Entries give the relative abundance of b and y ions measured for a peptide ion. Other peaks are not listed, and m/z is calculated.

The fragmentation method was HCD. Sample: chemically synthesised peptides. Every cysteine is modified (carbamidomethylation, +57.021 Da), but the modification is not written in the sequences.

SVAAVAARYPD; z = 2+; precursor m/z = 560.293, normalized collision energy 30
134.045	5	y1
187.108	39	b2
231.098	27	y2
258.145	50	b3
329.182	40	b4
363.716	2	b8++
394.161	5	y3
396.206	7	y7++
428.250	6	b5
493.775	4	b10++
550.262	11	y4
621.299	38	y5
692.336	100	y6
726.426	9	b8
791.405	62	y7
862.442	40	y8
889.489	15	b9
933.479	55	y9

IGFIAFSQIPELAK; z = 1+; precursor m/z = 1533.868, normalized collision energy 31
218.150	4	y2
318.181	16	b3
331.234	10	y3
431.265	7	b4
502.302	16	b5
557.329	100	y5
649.371	14	b6
670.413	19	y6
798.472	6	y7
864.461	26	b8
885.504	12	y8
977.545	16	b9
1032.572	5	y9
1103.609	4	y10

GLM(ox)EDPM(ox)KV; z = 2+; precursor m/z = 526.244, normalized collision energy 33
118.086	4	y1
171.113	34	b2
246.181	29	y2
318.148	15	b3
393.217	7	y3
441.191	17	y7++
447.191	3	b4
490.269	100	y4
497.733	3	y8++
562.218	6	b5
605.296	19	y5
659.271	1	b6
734.339	25	y6
806.306	6	b7
881.374	34	y7

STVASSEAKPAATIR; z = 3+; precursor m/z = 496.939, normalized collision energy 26
175.119	2	y1
189.087	20	b2
288.155	6	b3
314.692	6	y6++
359.193	3	b4
378.740	2	y7++
414.259	4	y8++
460.288	2	y4
478.780	2	y9++
522.296	14	y10++
531.325	2	y5
565.812	45	y11++
601.330	100	y12++
628.378	33	y6
650.865	96	y13++
701.388	4	y14++
756.473	3	y7
827.510	3	y8
1130.616	2	y11

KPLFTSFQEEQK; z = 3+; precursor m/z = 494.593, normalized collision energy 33
147.113	23	y1
226.155	14	b2
275.171	30	y2
331.161	4	y5++
339.239	22	b3
404.214	17	y3
404.695	8	y6++
486.307	46	b4
533.257	81	y4
587.355	26	b5
661.315	58	y5
674.387	100	b6
808.384	26	y6
821.456	26	b7
895.416	13	y7
949.514	3	b8
1078.557	2	b9

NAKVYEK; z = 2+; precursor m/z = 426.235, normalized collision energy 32
147.113	73	y1
186.087	24	b2
276.155	32	y2
314.182	14	b3
333.695	25	y5++
369.213	38	y6++
413.251	28	b4
439.219	68	y3
538.287	99	y4
576.314	13	b5
666.382	100	y5
705.357	10	b6
737.419	56	y6

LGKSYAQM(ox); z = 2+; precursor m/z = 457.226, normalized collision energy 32
166.053	100	y1
171.113	5	b2
294.112	11	y2
299.208	8	b3
365.149	4	y3
386.240	9	b4
549.303	9	b5
620.340	23	b6
743.339	7	y6
748.399	10	b7
800.361	34	y7

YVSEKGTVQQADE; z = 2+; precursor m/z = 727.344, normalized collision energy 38
148.060	86	y1
263.087	100	y2
263.139	92	b2
334.124	13	y3
350.171	15	b3
383.193	1	b7++
432.727	1	b8++
462.183	8	y4
479.214	5	b4
496.756	4	b9++
560.785	2	b10++
590.242	3	y5
596.278	3	y11++
607.309	8	b5
664.330	7	b6
765.378	12	b7
864.446	12	b8
975.474	8	y9
992.505	10	b9
1104.517	1	y10
1120.563	2	b10
1191.549	10	y11

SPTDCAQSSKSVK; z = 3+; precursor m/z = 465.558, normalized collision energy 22
147.113	5	y1
185.092	22	b2
286.140	2	b3
318.190	2	y6++
333.213	2	y3
401.167	2	b4
417.738	2	y8++
497.753	14	y9++
548.340	3	y5
555.266	25	y10++
561.197	3	b5
575.246	1	b11++
605.790	100	y11++
624.780	2	b12++
632.234	4	b6
635.372	11	y6
654.317	13	y12++
763.431	2	y7

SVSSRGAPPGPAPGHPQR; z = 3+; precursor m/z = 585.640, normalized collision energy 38
175.119	13	y1
187.108	9	b2
269.148	9	y4++
323.169	5	b7++
346.185	33	y6++
371.696	10	b8++
381.704	4	y7++
400.230	41	y3
420.222	6	b9++
448.733	8	b10++
497.259	2	b11++
537.289	10	y4
555.794	9	y11++
574.294	5	b6
594.311	16	y5
645.331	41	b7
691.363	100	y6
742.384	8	b8
762.401	16	y7
784.906	18	y16++
834.440	2	y17++
859.453	15	y8
896.458	87	b10
916.475	22	y9
1013.528	15	y10
1064.548	9	b12

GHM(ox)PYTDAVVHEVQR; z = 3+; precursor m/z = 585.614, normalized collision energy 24
175.119	3	y1
195.088	39	b2
303.178	1	y2
334.677	12	y5++
342.123	30	b3
384.212	8	y6++
402.246	4	y3
433.746	2	y7++
445.179	4	b8++
469.264	12	y8++
494.713	5	b9++
531.289	8	y4
544.247	2	b10++
577.302	9	y10++
612.777	5	b11++
658.833	5	y11++
668.347	22	y5
677.298	3	b12++
707.360	100	y12++
726.832	1	b13++
767.416	10	y6
780.877	55	y13++
790.862	2	b14++
818.314	3	b7
866.484	3	y7
889.351	7	b8
937.521	2	y8
988.419	6	b9
1052.548	1	y9
1087.488	3	b10
1153.596	2	y10

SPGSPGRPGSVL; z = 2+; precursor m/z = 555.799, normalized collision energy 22
132.102	2	y1
185.092	10	b2
231.170	2	y2
242.114	8	b3
329.146	65	b4
391.730	11	y8++
463.756	7	y10++
472.277	10	y5
490.251	25	b11++
512.283	27	y11++
639.321	12	b7
685.399	4	y7
782.452	100	y8
869.484	7	y9
926.505	22	y10
979.496	3	b11